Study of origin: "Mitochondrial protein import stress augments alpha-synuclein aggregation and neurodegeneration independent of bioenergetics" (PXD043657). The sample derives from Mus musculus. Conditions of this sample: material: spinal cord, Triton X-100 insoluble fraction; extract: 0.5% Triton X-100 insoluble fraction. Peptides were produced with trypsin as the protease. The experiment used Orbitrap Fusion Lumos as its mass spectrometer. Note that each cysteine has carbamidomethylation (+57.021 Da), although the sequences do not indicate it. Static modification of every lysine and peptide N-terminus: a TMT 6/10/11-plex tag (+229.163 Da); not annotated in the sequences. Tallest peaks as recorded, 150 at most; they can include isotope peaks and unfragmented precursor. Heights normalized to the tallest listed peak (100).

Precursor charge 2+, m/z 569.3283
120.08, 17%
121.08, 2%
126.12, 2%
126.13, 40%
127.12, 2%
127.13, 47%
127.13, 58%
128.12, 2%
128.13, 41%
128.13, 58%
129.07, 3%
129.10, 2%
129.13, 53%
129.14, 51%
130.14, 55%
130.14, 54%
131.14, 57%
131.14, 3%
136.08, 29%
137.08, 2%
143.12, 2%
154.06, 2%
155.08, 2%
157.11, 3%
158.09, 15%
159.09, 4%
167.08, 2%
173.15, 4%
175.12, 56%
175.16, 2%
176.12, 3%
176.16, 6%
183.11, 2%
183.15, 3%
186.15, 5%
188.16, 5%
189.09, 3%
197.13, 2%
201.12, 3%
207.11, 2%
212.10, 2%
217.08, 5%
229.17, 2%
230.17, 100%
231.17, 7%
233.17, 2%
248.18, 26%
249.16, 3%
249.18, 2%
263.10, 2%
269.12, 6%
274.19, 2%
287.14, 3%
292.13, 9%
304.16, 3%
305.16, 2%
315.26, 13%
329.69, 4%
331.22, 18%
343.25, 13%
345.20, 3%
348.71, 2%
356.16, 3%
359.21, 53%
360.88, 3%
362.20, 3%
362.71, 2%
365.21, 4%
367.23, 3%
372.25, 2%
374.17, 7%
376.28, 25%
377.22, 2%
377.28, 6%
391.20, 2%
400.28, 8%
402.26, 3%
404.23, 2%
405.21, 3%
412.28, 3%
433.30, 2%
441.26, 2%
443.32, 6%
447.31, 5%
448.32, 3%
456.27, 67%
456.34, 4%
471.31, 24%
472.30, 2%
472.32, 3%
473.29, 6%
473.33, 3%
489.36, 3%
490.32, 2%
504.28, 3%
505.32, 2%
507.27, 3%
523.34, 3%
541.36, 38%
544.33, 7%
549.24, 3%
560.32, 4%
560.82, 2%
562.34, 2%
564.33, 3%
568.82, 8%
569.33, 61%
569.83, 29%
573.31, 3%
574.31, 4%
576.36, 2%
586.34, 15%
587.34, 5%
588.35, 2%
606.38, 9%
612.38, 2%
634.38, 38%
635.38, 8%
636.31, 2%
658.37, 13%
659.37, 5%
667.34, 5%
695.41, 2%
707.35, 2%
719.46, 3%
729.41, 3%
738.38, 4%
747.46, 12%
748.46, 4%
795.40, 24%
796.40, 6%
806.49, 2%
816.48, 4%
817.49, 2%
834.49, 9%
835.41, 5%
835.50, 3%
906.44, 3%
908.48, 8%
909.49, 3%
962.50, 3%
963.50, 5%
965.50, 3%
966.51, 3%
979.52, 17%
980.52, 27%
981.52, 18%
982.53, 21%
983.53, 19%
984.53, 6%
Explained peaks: {"126.12": "reporter", "126.13": "reporter", "127.12": "reporter", "127.13": "reporter", "127.13": "reporter", "128.12": "reporter", "128.13": "reporter", "128.13": "reporter", "129.13": "reporter", "129.14": "reporter", "130.14": "reporter", "130.14": "reporter", "131.14": "reporter", "131.14": "reporter", "136.08": "imm. Y", "137.08": "imm. Y 13C", "157.11": "y1-H2O+", "158.09": "y1-NH3+", "175.12": "y1+", "176.12": "y1+ 13C", "230.17": "cleaved tag", "231.17": "cleaved tag 13C", "287.14": "y2-NH3+", "292.13": "internal GAY", "304.16": "y2+", "315.26": "a1+", "343.25": "b1+", "374.17": "y3-NH3+", "391.20": "y3+", "400.28": "b2+", "405.21": "internal GAYL", "443.32": "a3+", "471.31": "b3+", "472.32": "b3+ 13C", "504.28": "y4+", "560.32": "precursor-H2O++", "560.82": "precursor-H2O++ 13C", "569.33": "precursor++", "569.83": "precursor++ 13C", "606.38": "a4+", "634.38": "b4+", "635.38": "b4+ 13C", "667.34": "y5+", "719.46": "a5+", "738.38": "y6+", "747.46": "b5+", "748.46": "b5+ 13C", "795.40": "y7+", "796.40": "y7+ 13C", "806.49": "a6+", "816.48": "b6-H2O+", "817.49": "b6-H2O+ 13C", "834.49": "b6+", "835.50": "b6+ 13C"}
Interpretation: IGAYLSER
Chance of being right: 0.99
Modified residues: only the fixed ones
Monoisotopic mass: 1136.6393 Da
Mass error: +2.4 ppm
Explained intensity: 62%
Cleavages seen: 7 of 7
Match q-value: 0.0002
Source protein: Protein EFR3 homolog B (Efr3b, Q6ZQ18)
Taxon: Mus musculus
Precursor neutral mass: 1136.642 Da
Residues whose order the peaks leave open: none